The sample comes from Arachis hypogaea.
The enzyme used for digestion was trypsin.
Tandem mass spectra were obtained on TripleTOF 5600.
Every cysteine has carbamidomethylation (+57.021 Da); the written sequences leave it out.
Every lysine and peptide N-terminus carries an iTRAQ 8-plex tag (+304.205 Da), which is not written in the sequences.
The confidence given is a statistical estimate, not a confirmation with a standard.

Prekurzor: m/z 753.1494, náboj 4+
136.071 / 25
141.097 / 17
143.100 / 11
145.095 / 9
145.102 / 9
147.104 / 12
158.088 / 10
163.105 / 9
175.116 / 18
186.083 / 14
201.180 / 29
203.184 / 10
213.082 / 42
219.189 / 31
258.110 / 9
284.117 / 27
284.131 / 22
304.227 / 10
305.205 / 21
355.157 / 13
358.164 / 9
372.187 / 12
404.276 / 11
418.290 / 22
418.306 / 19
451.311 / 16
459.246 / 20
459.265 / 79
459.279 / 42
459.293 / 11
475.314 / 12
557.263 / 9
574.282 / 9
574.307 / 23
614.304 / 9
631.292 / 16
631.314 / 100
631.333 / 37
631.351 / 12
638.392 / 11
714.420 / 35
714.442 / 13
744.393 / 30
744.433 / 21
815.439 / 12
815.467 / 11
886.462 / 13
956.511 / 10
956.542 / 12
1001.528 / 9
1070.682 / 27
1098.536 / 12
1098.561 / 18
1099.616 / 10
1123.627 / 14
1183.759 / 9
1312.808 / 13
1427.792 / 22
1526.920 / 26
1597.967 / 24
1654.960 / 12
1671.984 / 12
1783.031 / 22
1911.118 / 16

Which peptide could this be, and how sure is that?
1) LGYKLEDVAGQEPDAALGN(deam)GGLGR (confident)

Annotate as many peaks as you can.
y1: 175.116
int. QE: 258.110
b1: 418.290
y5: 459.265
b2: 475.314
y6-NH3: 557.263
y13++: 614.304
y7: 631.314
b3: 638.392
b7++: 714.420
y8: 744.393
y9: 815.439
y10: 886.462
b12++: 956.542
b4: 1070.682
y12: 1098.561
b5: 1183.759
b6: 1312.808
b8: 1526.920
b9: 1597.967
b10: 1654.960
b11: 1783.031

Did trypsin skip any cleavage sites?
1 missed, following K4.

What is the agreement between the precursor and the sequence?
Theoretical m/z = 753.1580, thus error = -11.4 ppm.

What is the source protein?
Alpha-1,4 glucan phosphorylase (Ahy_A10g047551, A0A445B2U3), residues 194 to 217 (not unique: other genes encoding it, 1).

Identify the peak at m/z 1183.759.
Identity of m/z 1183.759: b5 - the first 5 residues (LGYKL), charge 1+.